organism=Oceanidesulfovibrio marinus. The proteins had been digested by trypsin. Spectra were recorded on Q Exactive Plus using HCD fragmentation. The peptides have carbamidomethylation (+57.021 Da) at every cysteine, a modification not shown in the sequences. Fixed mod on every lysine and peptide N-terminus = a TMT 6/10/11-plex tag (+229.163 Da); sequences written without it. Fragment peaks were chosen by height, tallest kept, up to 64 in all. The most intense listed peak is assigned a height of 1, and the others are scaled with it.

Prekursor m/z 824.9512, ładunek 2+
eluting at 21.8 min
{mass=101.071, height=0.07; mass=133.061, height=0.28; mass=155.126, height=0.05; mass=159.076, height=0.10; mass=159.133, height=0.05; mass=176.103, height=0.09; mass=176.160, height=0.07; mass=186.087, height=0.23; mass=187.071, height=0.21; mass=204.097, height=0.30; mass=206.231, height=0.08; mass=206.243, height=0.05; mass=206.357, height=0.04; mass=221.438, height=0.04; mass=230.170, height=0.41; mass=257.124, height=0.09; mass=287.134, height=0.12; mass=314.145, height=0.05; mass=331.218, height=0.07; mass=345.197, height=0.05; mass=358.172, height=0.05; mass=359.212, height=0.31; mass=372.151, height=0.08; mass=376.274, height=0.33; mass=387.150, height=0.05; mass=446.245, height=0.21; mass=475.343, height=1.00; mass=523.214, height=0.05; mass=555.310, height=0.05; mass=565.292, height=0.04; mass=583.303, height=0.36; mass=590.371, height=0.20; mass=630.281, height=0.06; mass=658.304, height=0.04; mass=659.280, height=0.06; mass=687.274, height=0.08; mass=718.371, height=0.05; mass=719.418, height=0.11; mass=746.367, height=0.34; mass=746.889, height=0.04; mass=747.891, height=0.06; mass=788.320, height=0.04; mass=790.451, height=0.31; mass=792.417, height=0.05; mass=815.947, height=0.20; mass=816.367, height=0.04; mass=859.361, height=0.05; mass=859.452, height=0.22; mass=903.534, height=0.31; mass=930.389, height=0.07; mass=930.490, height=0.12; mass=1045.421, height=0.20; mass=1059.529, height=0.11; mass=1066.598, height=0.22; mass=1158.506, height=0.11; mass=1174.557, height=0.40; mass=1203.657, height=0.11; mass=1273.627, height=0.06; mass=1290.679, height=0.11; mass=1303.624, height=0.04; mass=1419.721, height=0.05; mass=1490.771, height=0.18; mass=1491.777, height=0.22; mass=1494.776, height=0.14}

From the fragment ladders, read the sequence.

The 2+ precursor at m/z 824.9512 corresponds to a neutral mass of 1647.888 Da.

y-ion series, C-terminus onward, starting at 19.018 (water plus a proton):
y1 376.274: +357.256 = K(+229.16)
y2 475.343: +99.069 = V
y3 590.371: +115.028 = D
y4 719.418: +129.047 = E
y5 790.451: +71.033 = A
y6 903.534: +113.083 = L/I
y7 1066.598: +163.064 = Y
y8 1203.657: +137.059 = H
y9 1290.679: +87.022 = S
Step from the last y ion to MH+: 358.22 = E with the terminal +229.16

Beginning at a proton (1.007), read the b ions from the N-terminus:
b1 359.212: +358.205 = E with the terminal +229.16
b2 446.245: +87.033 = S
b3 583.303: +137.058 = H
b4 746.367: +163.064 = Y
b5 859.452: +113.085 = L/I
b6 930.490: +71.038 = A
b7 1059.529: +129.039 = E
b8 1174.557: +115.028 = D
b9 1273.627: +99.070 = V
Last b ion to whole peptide (MH+, less water): 357.26 = K(+229.16)

Peptide matched to the spectrum: ESHYLAEDVK, computed mass 1647.887 Da. The masses do not tell L from I, so that choice is not read from the ladders.

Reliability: 99%
What each peak is: tag ion = 230.17, a1 = 331.22, b1 = 359.21, y1 = 376.27, b2 = 446.25, y2 = 475.34, a3 = 555.31, b3-H2O = 565.29, b3 = 583.30, y3 = 590.37, a4 = 718.37, y4 = 719.42, b4 = 746.37, y5 = 790.45, p-H2O²⁺ = 815.95, b5 = 859.45, y6 = 903.53, b6 = 930.49, b7 = 1059.53, y7 = 1066.60, b8 = 1174.56, y8 = 1203.66, b9 = 1273.63, y9 = 1290.68